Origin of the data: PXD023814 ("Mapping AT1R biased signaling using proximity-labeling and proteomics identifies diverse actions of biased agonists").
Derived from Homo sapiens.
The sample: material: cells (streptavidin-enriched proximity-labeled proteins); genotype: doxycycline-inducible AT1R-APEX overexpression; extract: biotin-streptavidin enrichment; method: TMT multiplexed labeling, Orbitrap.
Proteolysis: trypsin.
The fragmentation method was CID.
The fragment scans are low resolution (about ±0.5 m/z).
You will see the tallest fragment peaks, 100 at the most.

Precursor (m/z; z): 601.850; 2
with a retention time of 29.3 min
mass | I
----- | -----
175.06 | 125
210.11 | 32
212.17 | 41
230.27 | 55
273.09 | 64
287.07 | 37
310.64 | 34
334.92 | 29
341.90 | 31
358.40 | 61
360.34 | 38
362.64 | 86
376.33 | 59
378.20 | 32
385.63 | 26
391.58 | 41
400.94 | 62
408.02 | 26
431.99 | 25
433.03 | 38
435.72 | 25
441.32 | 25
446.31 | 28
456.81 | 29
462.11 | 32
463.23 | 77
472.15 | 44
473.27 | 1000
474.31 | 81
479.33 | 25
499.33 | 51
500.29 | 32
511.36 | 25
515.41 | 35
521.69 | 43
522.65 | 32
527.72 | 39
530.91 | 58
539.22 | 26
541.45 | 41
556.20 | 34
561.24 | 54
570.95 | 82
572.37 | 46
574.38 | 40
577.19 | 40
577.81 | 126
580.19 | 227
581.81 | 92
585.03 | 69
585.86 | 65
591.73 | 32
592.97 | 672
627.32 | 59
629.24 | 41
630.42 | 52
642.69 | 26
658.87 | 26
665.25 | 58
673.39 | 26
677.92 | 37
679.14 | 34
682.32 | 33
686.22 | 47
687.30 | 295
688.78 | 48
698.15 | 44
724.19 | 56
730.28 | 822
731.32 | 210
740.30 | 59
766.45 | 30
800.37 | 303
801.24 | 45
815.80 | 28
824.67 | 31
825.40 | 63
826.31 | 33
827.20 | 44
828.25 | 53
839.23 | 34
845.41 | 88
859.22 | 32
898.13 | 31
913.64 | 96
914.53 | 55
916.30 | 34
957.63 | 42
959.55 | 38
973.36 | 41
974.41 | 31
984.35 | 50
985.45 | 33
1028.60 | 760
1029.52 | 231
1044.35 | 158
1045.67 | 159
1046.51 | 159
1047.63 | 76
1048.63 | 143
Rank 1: (tmt)-GADTILLDR
Estimated confidence: 0.99
Formula: C49[13C]4H92N13[15N]O17
Species: Homo sapiens
Residues whose order the peaks leave open: none
Fragment annotation: y1 175.06, y2-NH3 273.09, b1 287.07, b3 473.27, b3 M+1 474.31, b4-H2O 556.20, b4 574.38, precursor-H2O^2+ 592.97, b5 687.30, y6 730.28, y6 M+1 731.32, b6 800.37, b6 M+1 801.24, y7 845.41, b7 913.64, b7 M+1 914.53, b8 1028.60, b8 M+1 1029.52